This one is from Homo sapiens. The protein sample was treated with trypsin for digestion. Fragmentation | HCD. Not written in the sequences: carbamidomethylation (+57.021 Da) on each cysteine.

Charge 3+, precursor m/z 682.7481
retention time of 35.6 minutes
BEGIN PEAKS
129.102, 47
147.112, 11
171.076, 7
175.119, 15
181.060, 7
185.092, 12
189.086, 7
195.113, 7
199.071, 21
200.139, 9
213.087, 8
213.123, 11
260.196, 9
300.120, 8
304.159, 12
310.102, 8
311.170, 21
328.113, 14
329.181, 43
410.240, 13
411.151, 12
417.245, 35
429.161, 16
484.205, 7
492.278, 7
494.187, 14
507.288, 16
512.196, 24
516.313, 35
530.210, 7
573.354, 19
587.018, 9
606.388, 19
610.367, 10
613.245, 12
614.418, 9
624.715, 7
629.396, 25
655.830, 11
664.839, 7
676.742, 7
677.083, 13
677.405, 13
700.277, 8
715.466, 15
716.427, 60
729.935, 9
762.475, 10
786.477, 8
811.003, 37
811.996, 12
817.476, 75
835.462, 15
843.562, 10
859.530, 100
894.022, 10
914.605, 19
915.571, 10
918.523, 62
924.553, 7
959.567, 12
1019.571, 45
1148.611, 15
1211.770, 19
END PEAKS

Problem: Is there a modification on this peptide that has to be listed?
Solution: The answer is no.

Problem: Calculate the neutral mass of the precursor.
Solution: Subtract 1.00728 from the m/z and multiply the result by 3: 2045.222 Da.

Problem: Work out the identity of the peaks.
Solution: {"147.112": "y(1)", "260.196": "y(2)", "614.418": "y(6)", "715.466": "y(7)", "843.562": "y(8)", "914.605": "y(9)", "1211.770": "y(12)", "606.388": "y(12)++", "762.475": "y(15)++", "811.003": "y(16)++", "859.530": "y(17)++", "573.354": "y(17)+++", "959.567": "y(19)++", "200.139": "b(2)", "329.181": "b(3)", "835.462": "b(8)", "894.022": "b(18)++", "129.102": "y(1)-H2O", "311.170": "b(3)-H2O", "676.742": "prec-H2O+++", "410.240": "internal-PPSK", "507.288": "internal-PPPSK"}

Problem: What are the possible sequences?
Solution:
#1 KAEPPPSKPTVAKTGLALIK [99%]